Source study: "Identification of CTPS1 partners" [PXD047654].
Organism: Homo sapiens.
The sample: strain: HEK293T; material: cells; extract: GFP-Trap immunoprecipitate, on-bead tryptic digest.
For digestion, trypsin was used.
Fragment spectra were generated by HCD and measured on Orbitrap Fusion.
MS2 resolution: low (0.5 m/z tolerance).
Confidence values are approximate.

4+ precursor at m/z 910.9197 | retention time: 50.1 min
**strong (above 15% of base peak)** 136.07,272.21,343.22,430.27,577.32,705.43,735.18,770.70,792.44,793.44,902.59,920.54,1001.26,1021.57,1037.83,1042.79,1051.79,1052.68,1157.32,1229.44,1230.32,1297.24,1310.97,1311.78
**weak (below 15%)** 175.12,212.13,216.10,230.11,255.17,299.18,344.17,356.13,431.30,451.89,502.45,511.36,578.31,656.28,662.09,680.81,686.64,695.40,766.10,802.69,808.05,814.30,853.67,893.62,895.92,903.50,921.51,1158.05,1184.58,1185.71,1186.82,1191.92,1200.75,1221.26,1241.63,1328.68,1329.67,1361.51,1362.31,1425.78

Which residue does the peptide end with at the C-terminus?
The residue is arginine (R).

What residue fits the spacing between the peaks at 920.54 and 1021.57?
The spacing comes out at 101.03. That corresponds to threonine (T), residue mass 101.05.

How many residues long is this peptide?
Residue count: 34.

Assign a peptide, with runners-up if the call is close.
GPANGFRGGYDGYRPSFSNTPNSGYTQSQFSAPR, probability 0.99

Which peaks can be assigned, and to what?
1051.79: b_20 2+ | 1229.44: b_24 2+ | 792.44: y_7 | 1021.57: y_9 | 1001.26: b_19 2+ | 920.54: y_8 | 1042.79: b_20-H2O 2+ | 272.21: y_2 | 577.32: y_5 | 1157.32: b_22 2+ | 793.44: y_7 isotope | 1310.97: b_25 2+ | 430.27: y_4 | 136.07: immonium Y | 705.43: y_6 | 343.22: y_3 | 735.18: b_14 2+ | 1241.63: y_11 | 1184.58: y_10 | 1200.75: b_23 2+ | 578.31: y_5 isotope | 1361.51: b_26 2+ | 1185.71: y_10 isotope | 814.30: b_9 | 1328.68: y_12 | 175.12: y_1 | 431.30: y_4 isotope | 255.17: y_2-NH3 | 511.36: y_9 2+